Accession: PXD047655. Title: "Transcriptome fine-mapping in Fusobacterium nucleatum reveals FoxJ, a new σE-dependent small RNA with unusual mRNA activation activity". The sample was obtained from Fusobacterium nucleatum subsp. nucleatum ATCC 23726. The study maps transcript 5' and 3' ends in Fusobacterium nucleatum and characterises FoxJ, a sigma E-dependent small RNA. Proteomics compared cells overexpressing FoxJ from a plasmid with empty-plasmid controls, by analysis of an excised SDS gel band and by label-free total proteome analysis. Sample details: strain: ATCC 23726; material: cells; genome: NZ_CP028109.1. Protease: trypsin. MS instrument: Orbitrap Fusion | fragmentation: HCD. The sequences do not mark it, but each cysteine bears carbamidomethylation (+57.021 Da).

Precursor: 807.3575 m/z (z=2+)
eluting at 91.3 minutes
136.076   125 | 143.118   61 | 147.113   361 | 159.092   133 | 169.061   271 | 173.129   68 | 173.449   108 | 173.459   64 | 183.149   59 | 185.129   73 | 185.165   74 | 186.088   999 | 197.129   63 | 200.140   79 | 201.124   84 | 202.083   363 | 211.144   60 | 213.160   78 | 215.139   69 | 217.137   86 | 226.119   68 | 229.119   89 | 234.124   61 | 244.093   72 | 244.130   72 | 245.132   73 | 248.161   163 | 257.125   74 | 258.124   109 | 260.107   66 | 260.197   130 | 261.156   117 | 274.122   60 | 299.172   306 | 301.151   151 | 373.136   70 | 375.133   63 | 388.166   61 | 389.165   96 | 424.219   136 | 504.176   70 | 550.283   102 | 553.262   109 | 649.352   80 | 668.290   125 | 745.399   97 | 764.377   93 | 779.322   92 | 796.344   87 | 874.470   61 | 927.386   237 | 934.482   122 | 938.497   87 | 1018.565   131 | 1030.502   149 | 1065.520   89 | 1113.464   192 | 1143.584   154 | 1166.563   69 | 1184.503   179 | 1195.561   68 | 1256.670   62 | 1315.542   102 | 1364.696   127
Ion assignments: 147.113 -> y1 +K | 261.156 -> y2 +N | 424.219 -> y3 +Y | 553.262 -> y4 +E | 668.290 -> y5 +D | 796.344 -> y6 +Q | 927.386 -> y7 +M | 1113.464 -> y8 +W | 1184.503 -> y9 +A | 1315.542 -> y10 +M | 186.088 -> b2 +GQ | 299.172 -> b3 +I | 244.130 -> y2-NH3 | 779.322 -> y6-NH3 | 169.061 -> b2-NH3 | 217.137 -> IM-CO internal | 244.093 -> QD internal | 245.132 -> IM internal | 258.124 -> AW internal | 260.107 -> MQ internal | 373.136 -> QDE internal | 375.133 -> MQD internal | 389.165 -> MAW internal | 504.176 -> MQDE internal | 136.076 -> imm(Y) | 159.092 -> imm(W)
Candidates, best first:
#1 GQIMAWMQDEYNK (confident)
Modified residues: none | Molecular formula: C70H104N18O22S2 | Calculated mass: 1612.7014 Da | Mass error: -0.6 ppm | Share of listed intensity explained: 54% | Protein match: Glutamate dehydrogenase (gluD, D5RE87) | Position in protein: 152-164 | Cleavage: one end was not made by the enzyme | Order not fixed by the main ion series: G1-Q2